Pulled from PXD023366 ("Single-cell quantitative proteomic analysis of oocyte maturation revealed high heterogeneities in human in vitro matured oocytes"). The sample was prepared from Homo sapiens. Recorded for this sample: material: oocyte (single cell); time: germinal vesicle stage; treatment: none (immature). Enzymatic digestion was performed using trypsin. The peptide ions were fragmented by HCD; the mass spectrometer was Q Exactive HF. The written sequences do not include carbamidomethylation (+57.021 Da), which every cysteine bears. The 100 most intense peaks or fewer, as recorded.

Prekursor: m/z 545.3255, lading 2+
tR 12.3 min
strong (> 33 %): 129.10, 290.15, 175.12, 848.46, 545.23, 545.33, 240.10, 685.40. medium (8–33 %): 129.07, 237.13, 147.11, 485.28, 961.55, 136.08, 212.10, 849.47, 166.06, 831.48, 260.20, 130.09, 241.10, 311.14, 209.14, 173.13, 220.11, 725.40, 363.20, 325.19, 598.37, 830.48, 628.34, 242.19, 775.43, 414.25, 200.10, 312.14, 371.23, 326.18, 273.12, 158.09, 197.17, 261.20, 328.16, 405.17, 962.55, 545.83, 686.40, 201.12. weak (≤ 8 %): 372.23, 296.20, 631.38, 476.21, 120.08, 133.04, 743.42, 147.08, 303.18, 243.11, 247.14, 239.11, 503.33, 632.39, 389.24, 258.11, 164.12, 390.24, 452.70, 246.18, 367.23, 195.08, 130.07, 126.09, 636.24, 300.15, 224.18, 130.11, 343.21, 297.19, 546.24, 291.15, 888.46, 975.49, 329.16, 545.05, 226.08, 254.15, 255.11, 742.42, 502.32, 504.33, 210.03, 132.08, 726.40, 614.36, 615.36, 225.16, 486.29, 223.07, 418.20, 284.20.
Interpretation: KLYSIAAPAR 99%
PTMs: none
Elemental formula: C50H84N14O13
Monoisotopic mass: 1088.6342 Da
Precursor mass error: +2.0 ppm
Share of listed intensity explained: 29%
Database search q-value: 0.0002
Order taken from the database: P8-A9
Matched peaks: 136.08: immonium Y, 158.09: y1-NH3, 175.12: y1, 224.18: b2-H2O, 225.16: b2-NH3, 242.19: b2, 326.18: y3-NH3, 343.21: y3, 414.25: y4, 485.28: y5, 486.29: y5 iso1, 545.33: precursor²⁺, 545.83: precursor²⁺ iso1, 598.37: y6, 685.40: y7, 686.40: y7 iso1, 848.46: y8, 849.47: y8 iso1, 961.55: y9, 962.55: y9 iso1